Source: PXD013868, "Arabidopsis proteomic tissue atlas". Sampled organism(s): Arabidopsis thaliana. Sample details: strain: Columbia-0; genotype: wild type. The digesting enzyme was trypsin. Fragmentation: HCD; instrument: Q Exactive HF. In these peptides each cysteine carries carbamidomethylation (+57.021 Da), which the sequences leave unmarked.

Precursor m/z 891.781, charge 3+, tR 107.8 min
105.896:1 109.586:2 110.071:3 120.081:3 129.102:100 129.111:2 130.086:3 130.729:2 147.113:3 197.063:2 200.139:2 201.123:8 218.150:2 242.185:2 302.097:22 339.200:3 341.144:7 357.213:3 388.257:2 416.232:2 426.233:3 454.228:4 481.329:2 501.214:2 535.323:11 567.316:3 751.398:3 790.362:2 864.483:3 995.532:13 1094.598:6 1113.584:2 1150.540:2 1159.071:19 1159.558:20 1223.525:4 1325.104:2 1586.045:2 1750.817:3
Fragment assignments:
| m/z | ion |
|---|---|
| 147.113 | y1 |
| 218.150 | y2 |
| 388.257 | y4 |
| 535.323 | y5 |
| 751.398 | y7 |
| 864.483 | y8 |
| 995.532 | y9 |
| 1094.598 | y10 |
| 1750.817 | y16 |
| 1159.071 | y21^2 |
| 357.213 | b3 |
| 129.102 | y1-H2O |
| 130.086 | y1-NH3 |
| 200.139 | y2-H2O |
| 1150.540 | y21-NH3^2 |
| 339.200 | b3-H2O |
| 201.123 | a2 |
| 341.144 | internal PEN |
| 454.228 | internal PENI |
| 567.316 | internal PENIL |
| 110.071 | immonium H |
| 120.081 | immonium F |
Ranking:
1) DLKPENILMDTDGHVMLTDFGLAK - very likely
PTMs: none; Elemental formula: C117H189N29O38S2; Calculated monoisotopic mass: 2672.3190 Da; Intensity explained: 74%; Cleavages seen: 10 of 23; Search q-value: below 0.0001; From protein: Serine/threonine-protein kinase AtPK1/AtPK6 (ATPK1, P42818); Location: 257-280; Organism: Arabidopsis thaliana; Precursor neutral mass: 2672.321 Da